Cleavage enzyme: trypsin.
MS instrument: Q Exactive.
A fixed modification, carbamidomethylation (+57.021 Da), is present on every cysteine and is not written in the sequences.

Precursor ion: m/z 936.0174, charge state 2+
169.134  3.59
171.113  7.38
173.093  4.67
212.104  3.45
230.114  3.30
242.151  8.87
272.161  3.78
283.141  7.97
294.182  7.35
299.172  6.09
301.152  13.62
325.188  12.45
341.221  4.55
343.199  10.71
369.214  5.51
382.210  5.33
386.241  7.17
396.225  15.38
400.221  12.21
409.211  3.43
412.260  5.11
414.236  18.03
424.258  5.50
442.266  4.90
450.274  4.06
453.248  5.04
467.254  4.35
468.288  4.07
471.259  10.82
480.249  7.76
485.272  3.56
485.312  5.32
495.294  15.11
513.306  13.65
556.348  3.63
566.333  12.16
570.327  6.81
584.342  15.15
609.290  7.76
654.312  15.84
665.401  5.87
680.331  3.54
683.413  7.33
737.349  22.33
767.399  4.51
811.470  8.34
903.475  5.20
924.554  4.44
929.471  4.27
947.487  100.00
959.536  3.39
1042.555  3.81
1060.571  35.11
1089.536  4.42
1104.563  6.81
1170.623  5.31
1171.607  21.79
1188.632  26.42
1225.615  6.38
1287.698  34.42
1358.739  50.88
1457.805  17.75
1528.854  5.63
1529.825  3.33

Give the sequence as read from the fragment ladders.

Neutral mass 1870.020 Da (precursor m/z 936.0174, 2+).

y series, read from the C-terminus, beginning at water plus a proton (19.018):
y2 294.182: +275.164 = maybe F + K; order not shown
y3 409.211: +115.029 = D
y4 480.249: +71.038 = A
y5 609.290: +129.041 = E
y6 680.331: +71.041 = A
y7 737.349: +57.018 = G
y9 947.487: +210.138 = maybe L/I + P; order not shown
y10 1060.571: +113.084 = L/I
y11 1188.632: +128.061 = Q
y12 1287.698: +99.066 = V
y13 1358.739: +71.041 = A
y14 1457.805: +99.066 = V
y15 1528.854: +71.049 = A
Step from the final y ion to the whole peptide (MH+): 342.17 = maybe R + W; order not shown

b ions read from the N-terminal end; the starting point is a proton (1.007):
b2 171.113: +170.106 = maybe A + V, or G + L/I; order not shown
b3 242.151: +71.038 = A
b4 343.199: +101.048 = T
b5 414.236: +71.037 = A
b6 513.306: +99.070 = V
b7 584.342: +71.036 = A
b8 683.413: +99.071 = V
b9 811.470: +128.057 = Q
b10 924.554: +113.084 = L/I

From these steps alone: [gap 170.106]ATAVAVQL[gap 210.138]GAEAD[gap 275.164]. Leu and Ile weigh the same, so both are written L.

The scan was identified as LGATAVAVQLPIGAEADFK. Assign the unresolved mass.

LG weighs 170.106, for the gap of 170.106.
PI weighs 210.137, for the gap of 210.138.
FK weighs 275.163, for the gap of 275.164.
The peptide's calculated mass is 1870.020 Da.

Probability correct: 99%
Fragment ions:
m/z 294.182: y2
m/z 409.211: y3
m/z 480.249: y4
m/z 609.290: y5
m/z 680.331: y6
m/z 737.349: y7
m/z 947.487: y9
m/z 1060.571: y10
m/z 1188.632: y11
m/z 1287.698: y12
m/z 1358.739: y13
m/z 1457.805: y14
m/z 1528.854: y15
m/z 171.113: b2
m/z 242.151: b3
m/z 343.199: b4
m/z 414.236: b5
m/z 513.306: b6
m/z 584.342: b7
m/z 683.413: b8
m/z 811.470: b9
m/z 924.554: b10
m/z 929.471: y9-H2O
m/z 1042.555: y10-H2O
m/z 1170.623: y11-H2O
m/z 1171.607: y11-NH3
m/z 325.188: b4-H2O
m/z 396.225: b5-H2O
m/z 495.294: b6-H2O
m/z 566.333: b7-H2O
m/z 665.401: b8-H2O
m/z 386.241: a5
m/z 485.312: a6
m/z 556.348: a7
m/z 173.093: internal AT
m/z 212.104: internal GAT-H2O
m/z 230.114: internal GAT
m/z 272.161: internal TAV
m/z 299.172: internal AVQ
m/z 301.152: internal GATA
m/z 341.221: internal VQL
m/z 412.260: internal AVQL